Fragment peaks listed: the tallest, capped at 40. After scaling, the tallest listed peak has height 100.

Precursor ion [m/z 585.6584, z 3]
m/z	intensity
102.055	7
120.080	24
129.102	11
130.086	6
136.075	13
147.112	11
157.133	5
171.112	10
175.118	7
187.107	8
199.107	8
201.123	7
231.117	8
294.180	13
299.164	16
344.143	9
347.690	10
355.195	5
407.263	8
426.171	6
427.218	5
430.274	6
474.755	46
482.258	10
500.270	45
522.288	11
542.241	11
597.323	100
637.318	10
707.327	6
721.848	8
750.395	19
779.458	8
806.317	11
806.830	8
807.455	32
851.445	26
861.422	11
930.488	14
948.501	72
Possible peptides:
1) KELEPPIPTLDDLFK (very strong)
PTMs: none
Molecular formula: C82H131N17O25
Calculated mass: 1753.9502 Da
Mass error: +1.8 ppm
Explained intensity: 83%
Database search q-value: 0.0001
Species: Marchantia polymorpha
Precursor neutral mass: 1753.953 Da
Fragment ions: b_5 = 597.323, y_8 = 948.501, y_8^2 = 474.755, b_4 = 500.270, b_7 = 807.455, y_7 = 851.445, imm F = 120.080, y_6 = 750.395, b_5^2 = 299.164, y_8-H2O = 930.488, y_2 = 294.180, y_1 = 147.112, y_1-H2O = 129.102, int PTLDD = 542.241, y_4 = 522.288, b_4-H2O = 482.258, int PT-CO = 171.112, b_6^2 = 347.690, y_5 = 637.318, int LDD = 344.143, int PT = 199.107, y_3 = 407.263, a_7 = 779.458, imm E = 102.055, y_1-NH3 = 130.086, int PTLD = 427.218

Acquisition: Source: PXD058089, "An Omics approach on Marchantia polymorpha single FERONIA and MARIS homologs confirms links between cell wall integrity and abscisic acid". Origin (species): Marchantia polymorpha. Sample details: run type: fraction series; material: thallus with rhizoids; pooled conditions: Tak-1, Tak-2, Mpfer-1, Mpmri-1; extract: strong cation exchange fractionation; fraction: SCX fraction 7. Digestion of the proteins employed trypsin. The peptide ions were fragmented by HCD; the mass spectrometer was Q Exactive Plus.